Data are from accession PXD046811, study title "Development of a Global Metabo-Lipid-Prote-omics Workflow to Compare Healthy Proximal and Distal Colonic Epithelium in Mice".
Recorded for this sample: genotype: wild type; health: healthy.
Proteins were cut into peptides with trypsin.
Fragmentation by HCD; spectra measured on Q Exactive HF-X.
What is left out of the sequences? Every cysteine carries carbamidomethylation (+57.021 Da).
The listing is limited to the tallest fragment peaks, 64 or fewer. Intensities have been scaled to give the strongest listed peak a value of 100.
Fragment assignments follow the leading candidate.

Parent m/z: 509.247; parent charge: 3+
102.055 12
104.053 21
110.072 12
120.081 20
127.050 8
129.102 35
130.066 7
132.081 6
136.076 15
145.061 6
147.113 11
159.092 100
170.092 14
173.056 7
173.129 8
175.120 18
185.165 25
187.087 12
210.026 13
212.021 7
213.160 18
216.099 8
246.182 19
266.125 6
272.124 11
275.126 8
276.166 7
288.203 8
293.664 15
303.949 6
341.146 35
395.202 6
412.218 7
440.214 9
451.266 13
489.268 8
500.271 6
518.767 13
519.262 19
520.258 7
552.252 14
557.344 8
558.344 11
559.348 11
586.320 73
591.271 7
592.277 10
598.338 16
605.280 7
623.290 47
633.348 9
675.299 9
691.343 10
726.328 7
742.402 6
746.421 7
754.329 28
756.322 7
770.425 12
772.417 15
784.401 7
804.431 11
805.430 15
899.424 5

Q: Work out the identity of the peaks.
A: 147.113: y1; 246.182: y2; 489.268: y5; 586.320: y6; 293.664: y6^2; 266.125: b3; 552.252: b7; 623.290: b8; 754.329: b9; 129.102: y1-H2O; 605.280: b8-H2O; 216.099: internal ASG; 341.146: internal PGAD; 440.214: internal PGADV; 104.053: imm(M); 110.072: imm(H); 159.092: imm(W)

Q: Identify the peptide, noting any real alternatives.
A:
  AGHASGAAMWPGADVK 0.99

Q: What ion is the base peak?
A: The identity of the m/z 159.092 peak is imm(W): the immonium ion of tryptophan.

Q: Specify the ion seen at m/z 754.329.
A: That peak, m/z 754.329, is b9: the first 9 residues (AGHASGAAM), charge 1+.

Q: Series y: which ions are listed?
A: y1, y2, y5 and y6.

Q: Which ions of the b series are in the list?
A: b3, b7, b8 and b9.